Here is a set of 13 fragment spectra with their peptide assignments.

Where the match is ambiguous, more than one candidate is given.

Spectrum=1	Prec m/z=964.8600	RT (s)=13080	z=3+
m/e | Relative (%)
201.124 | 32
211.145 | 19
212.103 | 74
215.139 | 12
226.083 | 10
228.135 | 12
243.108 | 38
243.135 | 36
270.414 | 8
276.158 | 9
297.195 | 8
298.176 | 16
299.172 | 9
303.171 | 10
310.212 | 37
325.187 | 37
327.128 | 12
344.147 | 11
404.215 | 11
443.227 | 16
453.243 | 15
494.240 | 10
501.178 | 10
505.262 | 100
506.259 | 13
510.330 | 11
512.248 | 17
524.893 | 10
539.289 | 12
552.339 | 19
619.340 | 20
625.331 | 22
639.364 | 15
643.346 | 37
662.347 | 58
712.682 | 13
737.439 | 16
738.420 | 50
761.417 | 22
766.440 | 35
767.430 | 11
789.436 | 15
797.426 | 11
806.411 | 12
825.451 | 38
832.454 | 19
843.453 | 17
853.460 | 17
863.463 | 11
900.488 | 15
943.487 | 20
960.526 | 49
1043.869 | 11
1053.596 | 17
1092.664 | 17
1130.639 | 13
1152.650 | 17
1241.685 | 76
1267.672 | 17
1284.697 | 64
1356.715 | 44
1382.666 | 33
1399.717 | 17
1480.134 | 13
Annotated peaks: 276.158: y(2) +EK; 404.215: y(3) +Q; 505.262: y(4) +T; 662.347: y(5) +R(+0.98); 761.417: y(6) +V; 832.454: y(7) +A; 960.526: y(8) +Q; 1284.697: y(11) +PNI; 1399.717: y(12) +D; 201.124: b(2) +TV; 443.227: b(4) +NQ; 643.346: b(6) +SL; 843.453: b(8) +LS; 1053.596: b(10) +PL; 1152.650: b(11) +V; 943.487: y(8)-NH3; 1267.672: y(11)-NH3; 512.248: b(5)-H2O; 625.331: b(6)-H2O; 738.420: b(7)-H2O; 825.451: b(8)-H2O; 211.145: internal-PL; 212.103: internal-PN; 215.139: internal-LE-CO; 228.135: internal-NI; 243.108: internal-NQ; 243.135: internal-LE; 298.176: internal-LSP; 299.172: internal-QAV; 310.212: internal-PLV; 325.187: internal-PNI; 327.128: internal-DPN; 344.147: internal-EVD; 552.339: internal-PLVLE
Best match: TVNQSLLSPLVLEVDPNIQAVR(+0.98)TQEK, 0.99

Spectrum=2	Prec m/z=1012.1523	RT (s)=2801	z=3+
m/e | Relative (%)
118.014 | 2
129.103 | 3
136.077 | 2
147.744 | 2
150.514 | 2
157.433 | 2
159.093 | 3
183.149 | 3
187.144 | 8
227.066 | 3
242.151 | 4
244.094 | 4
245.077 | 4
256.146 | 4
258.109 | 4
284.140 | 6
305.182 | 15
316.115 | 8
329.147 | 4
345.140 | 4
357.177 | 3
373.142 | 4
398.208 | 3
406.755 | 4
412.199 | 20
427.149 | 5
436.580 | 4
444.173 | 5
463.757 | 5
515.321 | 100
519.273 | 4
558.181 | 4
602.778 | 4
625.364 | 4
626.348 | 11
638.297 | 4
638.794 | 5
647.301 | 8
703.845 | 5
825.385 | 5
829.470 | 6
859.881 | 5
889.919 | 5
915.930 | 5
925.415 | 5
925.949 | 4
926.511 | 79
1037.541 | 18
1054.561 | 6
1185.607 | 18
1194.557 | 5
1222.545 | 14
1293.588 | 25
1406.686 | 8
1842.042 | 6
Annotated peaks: 305.182: y(3) +GTK; 515.321: y(5) +PL; 829.470: y(7) +WQ; 926.511: y(8) +P; 463.757: y(8) 2+; 1054.561: y(9) +Q; 1185.607: y(10) +M; 1222.545: b(12); 1293.588: b(13) +A; 647.301: b(13) 2+; 1406.686: b(14) +I; 703.845: b(14) 2+; 825.385: b(16) 2+ +QD; 889.919: b(17) 2+ +E; 925.415: b(18) 2+ +A; 129.103: y(1)-H2O; 625.364: y(6)-H2O; 626.348: y(6)-NH3; 1037.541: y(9)-NH3; 519.273: y(9)-NH3 2+; 602.778: b(12)-H2O 2+; 638.297: b(13)-H2O 2+; 1194.557: a(12); 227.066: internal-DE-H2O; 242.151: internal-IQ; 244.094: internal-QD; 245.077: internal-DE; 256.146: internal-PW-CO; 258.109: internal-DAA; 284.140: internal-PW; 316.115: internal-DEA; 329.147: internal-DAAA; 357.177: internal-IQD; 412.199: internal-QPW; 444.173: internal-QDEA; 159.093: immonium W; 638.794: b(13)-H2O 2+ M+1
Best match: (+42.01)-IC(+57.02)IDGGHAVDAAAIQDEAMQPWQPLGTK, 0.90

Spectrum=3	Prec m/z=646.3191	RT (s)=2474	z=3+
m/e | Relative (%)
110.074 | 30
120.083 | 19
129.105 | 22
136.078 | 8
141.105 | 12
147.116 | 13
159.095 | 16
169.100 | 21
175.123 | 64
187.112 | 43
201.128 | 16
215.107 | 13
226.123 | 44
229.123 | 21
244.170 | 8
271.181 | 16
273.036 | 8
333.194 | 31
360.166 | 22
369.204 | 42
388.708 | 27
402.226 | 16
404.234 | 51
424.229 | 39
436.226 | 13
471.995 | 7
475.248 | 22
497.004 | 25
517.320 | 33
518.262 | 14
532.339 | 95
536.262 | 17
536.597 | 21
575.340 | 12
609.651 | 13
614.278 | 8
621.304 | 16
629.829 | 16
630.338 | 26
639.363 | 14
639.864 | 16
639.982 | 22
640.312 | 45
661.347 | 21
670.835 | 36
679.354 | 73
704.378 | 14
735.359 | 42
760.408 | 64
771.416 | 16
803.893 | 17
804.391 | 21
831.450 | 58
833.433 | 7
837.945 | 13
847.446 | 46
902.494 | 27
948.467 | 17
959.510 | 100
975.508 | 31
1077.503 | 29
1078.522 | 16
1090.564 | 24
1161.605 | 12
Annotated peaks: 175.123: y(1) +R; 333.194: y(3) +SA; 404.234: y(4) +A; 517.320: y(5) +L; 760.408: y(7) +DQ; 831.450: y(8) +A; 902.494: y(9) +A; 959.510: y(10) +G; 629.829: y(13) 2+ +PAM; 226.123: b(2) +PQ; 424.229: b(4) +PT; 679.354: b(7) +PSA; 847.446: b(9) +PA; 661.347: b(7)-H2O
Best match: PQPTPSAPAMGAADQLASAR, 0.90

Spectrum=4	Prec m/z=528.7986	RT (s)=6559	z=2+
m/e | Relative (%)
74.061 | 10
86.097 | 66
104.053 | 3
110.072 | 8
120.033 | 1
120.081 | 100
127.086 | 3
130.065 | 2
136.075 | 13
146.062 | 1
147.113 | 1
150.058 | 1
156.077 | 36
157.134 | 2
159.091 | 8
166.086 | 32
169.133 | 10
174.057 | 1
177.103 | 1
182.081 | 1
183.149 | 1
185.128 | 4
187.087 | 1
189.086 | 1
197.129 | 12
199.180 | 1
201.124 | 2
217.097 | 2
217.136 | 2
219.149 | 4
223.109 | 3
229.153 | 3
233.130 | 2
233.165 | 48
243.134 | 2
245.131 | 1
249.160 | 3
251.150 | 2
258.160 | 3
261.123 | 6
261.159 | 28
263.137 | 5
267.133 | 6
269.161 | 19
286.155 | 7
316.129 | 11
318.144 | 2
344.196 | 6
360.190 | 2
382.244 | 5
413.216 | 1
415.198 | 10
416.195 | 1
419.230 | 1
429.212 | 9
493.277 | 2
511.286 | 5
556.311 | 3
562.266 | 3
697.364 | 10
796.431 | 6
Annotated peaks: 156.077: y(1) +H; 269.161: y(2) +L; 382.244: y(3) +I; 511.286: y(4) +E; 697.364: y(5) +W; 796.431: y(6) +V; 261.159: b(2) +LF; 251.150: y(2)-H2O; 493.277: y(4)-H2O; 233.165: a(2); 243.134: internal-EI; 258.160: internal-VW-CO; 286.155: internal-VW; 316.129: internal-WE; 415.198: internal-VWE; 429.212: internal-WEI; 562.266: internal-FVWE; 86.097: immonium L/I; 110.072: immonium H; 120.081: immonium F; 159.091: immonium W
Best match: LFVWEILH, 0.99

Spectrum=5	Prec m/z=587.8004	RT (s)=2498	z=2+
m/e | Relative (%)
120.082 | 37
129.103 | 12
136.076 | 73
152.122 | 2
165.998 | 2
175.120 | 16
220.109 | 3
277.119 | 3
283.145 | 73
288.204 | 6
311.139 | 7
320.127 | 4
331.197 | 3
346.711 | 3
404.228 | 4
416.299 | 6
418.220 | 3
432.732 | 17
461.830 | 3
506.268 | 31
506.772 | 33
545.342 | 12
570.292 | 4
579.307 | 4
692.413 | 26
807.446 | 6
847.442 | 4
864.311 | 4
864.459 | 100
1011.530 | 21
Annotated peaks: 288.204: y(2) +RI; 416.299: y(3) +K; 545.342: y(4) +E; 692.413: y(5) +F; 346.711: y(5) 2+; 807.446: y(6) +D; 404.228: y(6) 2+; 864.459: y(7) +G; 432.732: y(7) 2+; 1011.530: y(8) +F; 506.268: y(8) 2+; 311.139: b(2) +YF; 847.442: y(7)-NH3; 283.145: a(2); 277.119: internal-FE; 320.127: internal-FGD; 120.082: immonium F; 136.076: immonium Y; 506.772: y(8) 2+ M+1
Best match: YFGDFEKRI, 0.99

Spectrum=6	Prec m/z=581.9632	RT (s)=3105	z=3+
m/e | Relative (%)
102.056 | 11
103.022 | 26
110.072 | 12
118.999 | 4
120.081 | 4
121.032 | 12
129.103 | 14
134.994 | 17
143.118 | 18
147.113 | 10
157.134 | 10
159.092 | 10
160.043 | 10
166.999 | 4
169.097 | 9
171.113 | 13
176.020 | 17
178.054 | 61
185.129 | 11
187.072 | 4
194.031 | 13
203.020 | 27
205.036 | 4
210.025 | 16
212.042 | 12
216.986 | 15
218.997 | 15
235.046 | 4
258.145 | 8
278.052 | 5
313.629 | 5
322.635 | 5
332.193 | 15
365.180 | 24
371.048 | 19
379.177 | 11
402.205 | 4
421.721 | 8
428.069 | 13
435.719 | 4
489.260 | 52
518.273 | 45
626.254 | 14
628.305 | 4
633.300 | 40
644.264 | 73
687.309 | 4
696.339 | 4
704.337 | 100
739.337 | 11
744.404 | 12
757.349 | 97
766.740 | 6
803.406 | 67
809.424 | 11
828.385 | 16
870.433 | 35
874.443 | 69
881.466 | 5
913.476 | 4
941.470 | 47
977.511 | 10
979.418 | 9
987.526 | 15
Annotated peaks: 147.113: y(1) +K; 332.193: y(3) +GQ; 518.273: y(4) +W; 633.300: y(5) +D; 704.337: y(6) +A; 803.406: y(7) +V; 402.205: y(7) 2+; 874.443: y(8) +A; 987.526: y(9) +L; 644.264: b(5); 322.635: b(5) 2+; 757.349: b(6) +I; 379.177: b(6) 2+; 870.433: b(7) +L; 435.719: b(7) 2+; 941.470: b(8) +A; 129.103: y(1)-H2O; 258.145: y(2)-NH3; 687.309: y(6)-NH3; 626.254: b(5)-H2O; 313.629: b(5)-H2O 2+; 739.337: b(6)-H2O; 102.056: a(1); 913.476: a(8); 143.118: internal-AV-CO; 157.134: internal-LA-CO; 171.113: internal-AV; 185.129: internal-LA; 187.072: internal-AD; 159.092: immonium W
Best match: EERNDILAVADWGQK, 0.99

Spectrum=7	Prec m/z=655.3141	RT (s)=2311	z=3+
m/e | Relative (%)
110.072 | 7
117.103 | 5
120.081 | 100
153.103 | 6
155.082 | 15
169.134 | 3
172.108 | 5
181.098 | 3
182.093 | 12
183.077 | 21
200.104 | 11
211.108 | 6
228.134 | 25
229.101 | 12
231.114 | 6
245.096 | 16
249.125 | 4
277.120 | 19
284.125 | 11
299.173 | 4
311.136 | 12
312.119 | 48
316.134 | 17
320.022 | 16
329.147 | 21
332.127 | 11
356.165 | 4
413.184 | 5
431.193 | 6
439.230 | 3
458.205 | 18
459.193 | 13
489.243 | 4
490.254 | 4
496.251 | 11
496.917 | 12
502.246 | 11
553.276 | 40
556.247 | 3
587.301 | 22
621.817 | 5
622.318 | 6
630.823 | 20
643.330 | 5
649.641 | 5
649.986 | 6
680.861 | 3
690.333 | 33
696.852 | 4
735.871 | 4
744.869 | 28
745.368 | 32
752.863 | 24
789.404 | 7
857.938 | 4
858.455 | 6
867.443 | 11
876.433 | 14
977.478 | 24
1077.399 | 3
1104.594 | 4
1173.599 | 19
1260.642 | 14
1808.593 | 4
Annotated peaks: 439.230: y(3) +TYR; 496.251: y(4) +G; 553.276: y(5) +G; 690.333: y(6) +H; 789.404: y(7) +V; 876.433: y(8) +S; 977.478: y(9) +T; 489.243: y(9) 2+; 1173.599: y(11) +PV; 587.301: y(11) 2+; 1260.642: y(12) +S; 630.823: y(12) 2+; 744.869: y(14) 2+ +PM; 200.104: b(2) +QA; 329.147: b(3) +E; 621.817: y(12)-H2O 2+; 622.318: y(12)-NH3 2+; 735.871: y(14)-H2O 2+; 182.093: b(2)-H2O; 183.077: b(2)-NH3; 311.136: b(3)-H2O; 312.119: b(3)-NH3; 458.205: b(4)-H2O; 459.193: b(4)-NH3; 556.247: b(5)-NH3; 172.108: a(2); 649.641: precursor-NH3 3+; 229.101: internal-PM; 249.125: internal-EF-CO; 277.120: internal-EF; 316.134: internal-PMS; 413.184: internal-PMSP; 110.072: immonium H; 120.081: immonium F; 745.368: y(14) 2+ M+1
Best match: QAEFPMSPVTSVHGGTYR, 0.99

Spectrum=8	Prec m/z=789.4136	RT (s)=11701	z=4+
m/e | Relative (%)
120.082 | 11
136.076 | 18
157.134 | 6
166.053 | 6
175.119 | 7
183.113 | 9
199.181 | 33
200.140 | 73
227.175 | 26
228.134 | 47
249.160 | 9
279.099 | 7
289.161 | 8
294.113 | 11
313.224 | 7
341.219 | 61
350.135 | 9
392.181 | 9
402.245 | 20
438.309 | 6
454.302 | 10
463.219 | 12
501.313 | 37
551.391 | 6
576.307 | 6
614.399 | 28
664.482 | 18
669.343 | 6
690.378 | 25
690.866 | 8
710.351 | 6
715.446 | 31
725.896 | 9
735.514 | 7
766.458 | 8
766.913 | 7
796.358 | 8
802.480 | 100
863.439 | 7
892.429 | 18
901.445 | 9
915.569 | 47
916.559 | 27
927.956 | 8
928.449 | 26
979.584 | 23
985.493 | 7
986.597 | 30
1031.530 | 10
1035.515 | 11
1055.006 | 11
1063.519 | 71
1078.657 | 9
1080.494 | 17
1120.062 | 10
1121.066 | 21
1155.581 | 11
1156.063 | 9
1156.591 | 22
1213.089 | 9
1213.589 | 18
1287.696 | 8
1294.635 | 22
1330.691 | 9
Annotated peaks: 166.053: y(1) +M(+15.99); 294.113: y(2) +Q; 796.358: y(6); 892.429: y(15) 2+; 927.956: y(16) 2+ +A; 1063.519: y(19) 2+ +GTL; 1120.062: y(20) 2+ +I; 1155.581: y(21) 2+ +A; 1213.089: y(22) 2+ +D; 1294.635: y(23) 2+ +Y; 228.134: b(2) +NL; 341.219: b(3) +L; 454.302: b(4) +I; 1055.006: y(19)-NH3 2+; 200.140: a(2); 313.224: a(3); 350.135: internal-YDA; 392.181: internal-LYD; 463.219: internal-LYDA; 136.076: immonium Y; 1213.589: y(22) 2+ M+1
Best match: NLLILYDAIGTLADSVGHHLNKPEYIQM(+15.99), 0.90

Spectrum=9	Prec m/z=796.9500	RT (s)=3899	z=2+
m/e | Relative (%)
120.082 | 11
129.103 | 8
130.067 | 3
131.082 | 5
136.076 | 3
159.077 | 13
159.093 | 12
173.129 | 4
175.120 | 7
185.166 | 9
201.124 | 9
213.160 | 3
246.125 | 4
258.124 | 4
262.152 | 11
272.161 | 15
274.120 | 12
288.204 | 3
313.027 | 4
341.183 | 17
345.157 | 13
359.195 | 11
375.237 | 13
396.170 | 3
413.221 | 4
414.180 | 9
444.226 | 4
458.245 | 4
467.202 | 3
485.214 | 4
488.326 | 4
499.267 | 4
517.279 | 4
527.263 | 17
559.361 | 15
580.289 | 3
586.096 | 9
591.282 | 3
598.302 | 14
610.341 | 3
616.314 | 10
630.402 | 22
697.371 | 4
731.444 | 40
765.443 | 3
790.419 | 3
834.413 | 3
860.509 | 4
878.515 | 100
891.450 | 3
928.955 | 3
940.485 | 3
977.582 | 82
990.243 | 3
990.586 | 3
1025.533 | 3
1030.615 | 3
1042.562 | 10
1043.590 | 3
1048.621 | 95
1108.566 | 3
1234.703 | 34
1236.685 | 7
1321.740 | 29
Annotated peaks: 175.120: y(1) +R; 262.152: y(2) +S; 375.237: y(3) +I; 488.326: y(4) +I; 559.361: y(5) +A; 630.402: y(6) +A; 731.444: y(7) +T; 878.515: y(8) +F; 977.582: y(9) +V; 1048.621: y(10) +A; 1234.703: y(11) +W; 1321.740: y(12) +S; 159.077: b(2) +SA; 272.161: b(3) +L; 359.195: b(4) +S; 616.314: b(6) +WA; 860.509: y(8)-H2O; 1030.615: y(10)-H2O; 341.183: b(4)-H2O; 527.263: b(5)-H2O; 598.302: b(6)-H2O; 697.371: b(7)-H2O; 131.082: a(2); 173.129: internal-LS-CO; 201.124: internal-LS; 246.125: internal-SW-CO; 258.124: internal-WA; 274.120: internal-SW; 345.157: internal-SWA; 444.226: internal-SWAV; 458.245: internal-ALSW; 120.082: immonium F; 159.093: immonium W
Best match: SALSWAVFTAAIISR, 0.99

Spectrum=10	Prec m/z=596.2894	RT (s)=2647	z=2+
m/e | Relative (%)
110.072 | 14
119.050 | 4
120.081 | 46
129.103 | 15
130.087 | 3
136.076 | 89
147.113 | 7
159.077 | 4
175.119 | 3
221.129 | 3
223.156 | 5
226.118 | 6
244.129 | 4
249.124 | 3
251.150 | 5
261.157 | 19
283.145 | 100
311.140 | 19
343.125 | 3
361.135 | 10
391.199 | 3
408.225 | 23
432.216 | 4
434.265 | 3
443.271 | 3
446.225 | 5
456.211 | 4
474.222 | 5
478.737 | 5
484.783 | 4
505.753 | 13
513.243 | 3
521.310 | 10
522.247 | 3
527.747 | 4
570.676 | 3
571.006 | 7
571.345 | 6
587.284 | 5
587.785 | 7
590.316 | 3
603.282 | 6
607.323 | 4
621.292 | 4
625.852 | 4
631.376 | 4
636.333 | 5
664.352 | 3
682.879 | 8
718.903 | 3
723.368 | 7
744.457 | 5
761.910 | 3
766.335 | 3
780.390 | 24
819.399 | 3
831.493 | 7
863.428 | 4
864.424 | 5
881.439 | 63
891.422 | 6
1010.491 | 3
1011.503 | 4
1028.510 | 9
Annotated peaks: 147.113: y(1) +K; 261.157: y(2) +N; 408.225: y(3) +F; 521.310: y(4) +I; 636.333: y(5) +D; 723.368: y(6) +S; 780.390: y(7) +G; 881.439: y(8) +T; 1028.510: y(9) +F; 311.140: b(2) +YF; 129.103: y(1)-H2O; 130.087: y(1)-NH3; 244.129: y(2)-NH3; 391.199: y(3)-NH3; 863.428: y(8)-H2O; 432.216: y(8)-H2O 2+; 1010.491: y(9)-H2O; 505.753: y(9)-H2O 2+; 283.145: a(2); 587.284: precursor-H2O 2+; 159.077: internal-TG; 221.129: internal-FT-CO; 249.124: internal-FT; 361.135: internal-TGSD; 120.081: immonium F; 136.076: immonium Y; 587.785: precursor-H2O 2+ M+1
Best match: YFTGSDIFNK, 0.99

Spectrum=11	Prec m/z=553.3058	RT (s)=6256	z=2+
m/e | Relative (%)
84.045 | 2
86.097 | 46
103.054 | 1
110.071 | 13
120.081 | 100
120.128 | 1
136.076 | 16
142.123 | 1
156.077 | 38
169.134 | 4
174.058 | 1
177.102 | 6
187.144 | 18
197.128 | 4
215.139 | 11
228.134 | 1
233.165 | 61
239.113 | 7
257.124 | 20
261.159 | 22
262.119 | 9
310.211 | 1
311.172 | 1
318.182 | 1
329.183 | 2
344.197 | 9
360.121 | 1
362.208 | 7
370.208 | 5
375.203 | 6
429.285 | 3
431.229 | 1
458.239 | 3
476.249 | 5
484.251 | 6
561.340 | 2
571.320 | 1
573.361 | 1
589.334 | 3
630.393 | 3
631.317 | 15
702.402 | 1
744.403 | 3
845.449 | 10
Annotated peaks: 156.077: y(1) +H; 257.124: y(2) +T; 370.208: y(3) +L; 484.251: y(4) +N; 631.317: y(5) +F; 744.403: y(6) +I; 845.449: y(7) +T; 261.159: b(2) +FL; 362.208: b(3) +T; 239.113: y(2)-H2O; 344.197: b(3)-H2O; 233.165: a(2); 187.144: internal-LT-CO; 197.128: internal-LT-H2O; 215.139: internal-LT; 228.134: internal-NL; 262.119: internal-FN; 311.172: internal-NLT-H2O; 329.183: internal-NLT; 375.203: internal-IFN; 476.249: internal-TIFN; 86.097: immonium L/I; 110.071: immonium H; 120.081: immonium F
Best match: FLTIFNLTH, 0.99

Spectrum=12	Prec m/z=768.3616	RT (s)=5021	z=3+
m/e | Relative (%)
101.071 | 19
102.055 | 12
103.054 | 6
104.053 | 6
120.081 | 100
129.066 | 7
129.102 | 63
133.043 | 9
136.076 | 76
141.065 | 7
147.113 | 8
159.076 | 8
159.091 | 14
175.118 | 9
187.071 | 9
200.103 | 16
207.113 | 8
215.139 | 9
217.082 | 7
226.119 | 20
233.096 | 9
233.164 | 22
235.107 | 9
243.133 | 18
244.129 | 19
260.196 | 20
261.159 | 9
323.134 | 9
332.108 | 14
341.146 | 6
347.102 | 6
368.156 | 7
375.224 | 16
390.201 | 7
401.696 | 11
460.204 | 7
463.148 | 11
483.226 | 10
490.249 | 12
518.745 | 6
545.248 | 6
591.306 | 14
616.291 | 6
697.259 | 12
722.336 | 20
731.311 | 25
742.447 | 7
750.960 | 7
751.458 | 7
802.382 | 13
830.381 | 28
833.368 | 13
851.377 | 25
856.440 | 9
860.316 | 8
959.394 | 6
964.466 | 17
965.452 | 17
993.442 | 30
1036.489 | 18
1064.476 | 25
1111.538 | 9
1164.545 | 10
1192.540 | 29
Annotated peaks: 260.196: y(2) +KL; 375.224: y(3) +D; 490.249: y(4) +D; 591.306: y(5) +T; 722.336: y(6) +M; 851.377: y(7) +E; 964.466: y(8) +L; 1111.538: y(9) +F; 187.071: b(2) +GE; 347.102: b(3) +C(+57.02); 616.291: b(5) +IR; 731.311: b(6) +D; 830.381: b(7) +V; 993.442: b(8) +Y; 1064.476: b(9) +A; 1192.540: b(10) +Q; 833.368: y(7)-H2O; 159.076: a(2); 802.382: a(7); 965.452: a(8); 1036.489: a(9); 1164.545: a(10); 200.103: internal-AQ; 207.113: internal-YA-CO; 215.139: internal-LE-CO; 217.082: internal-TD; 233.096: internal-MT; 233.164: internal-FL-CO; 235.107: internal-YA; 243.133: internal-LE; 244.129: internal-DK; 261.159: internal-FL; 332.108: internal-TDD; 390.201: internal-FLE; 460.204: internal-TDDK; 463.148: internal-MTDD; 545.248: internal-C(+57.02)IRD; 101.071: immonium Q; 102.055: immonium E; 104.053: immonium M; 120.081: immonium F; 133.043: immonium C(cam); 136.076: immonium Y
Best match: GEC(+57.02)IRDVYAQFLEMTDDKL, 0.99

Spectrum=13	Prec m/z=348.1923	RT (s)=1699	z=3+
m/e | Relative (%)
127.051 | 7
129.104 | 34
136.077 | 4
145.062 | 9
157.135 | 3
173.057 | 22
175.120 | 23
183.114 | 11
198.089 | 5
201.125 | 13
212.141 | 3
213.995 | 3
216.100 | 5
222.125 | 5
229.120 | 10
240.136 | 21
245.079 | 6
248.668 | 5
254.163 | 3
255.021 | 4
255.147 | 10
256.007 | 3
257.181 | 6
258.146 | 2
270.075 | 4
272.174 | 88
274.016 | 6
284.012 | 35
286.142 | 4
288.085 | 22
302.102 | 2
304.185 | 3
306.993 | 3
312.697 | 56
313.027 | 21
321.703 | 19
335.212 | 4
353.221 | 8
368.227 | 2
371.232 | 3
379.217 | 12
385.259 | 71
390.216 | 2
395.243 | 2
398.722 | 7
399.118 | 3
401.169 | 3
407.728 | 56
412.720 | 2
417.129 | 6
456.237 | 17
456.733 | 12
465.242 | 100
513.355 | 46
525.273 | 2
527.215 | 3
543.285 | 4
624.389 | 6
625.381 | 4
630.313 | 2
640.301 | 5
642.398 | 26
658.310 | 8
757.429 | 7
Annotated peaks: 175.120: y(1) +R; 272.174: y(2) +P; 385.259: y(3) +L; 513.355: y(4) +K; 257.181: y(4) 2+; 642.398: y(5) +E; 321.703: y(5) 2+; 757.429: y(6) +D; 379.217: y(6) 2+; 407.728: y(7) 2+ +G; 465.242: y(8) 2+ +D; 229.120: b(2) +LD; 286.142: b(3) +G; 401.169: b(4) +D; 658.310: b(6) +EK; 254.163: y(2)-H2O; 255.147: y(2)-NH3; 248.668: y(4)-NH3 2+; 624.389: y(5)-H2O; 312.697: y(5)-H2O 2+; 398.722: y(7)-H2O 2+; 456.237: y(8)-H2O 2+; 456.733: y(8)-NH3 2+; 640.301: b(6)-H2O; 201.125: a(2); 258.146: a(3); 630.313: a(6); 145.062: internal-DG-CO; 173.057: internal-DG; 245.079: internal-DE; 288.085: internal-DGD; 302.102: internal-GDE; 353.221: internal-EKL-H2O; 371.232: internal-EKL; 417.129: internal-DGDE
Best match: LDGDEKLPR, 0.99

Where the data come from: The biological source of the sample is Homo sapiens. Fragmentation technique: HCD.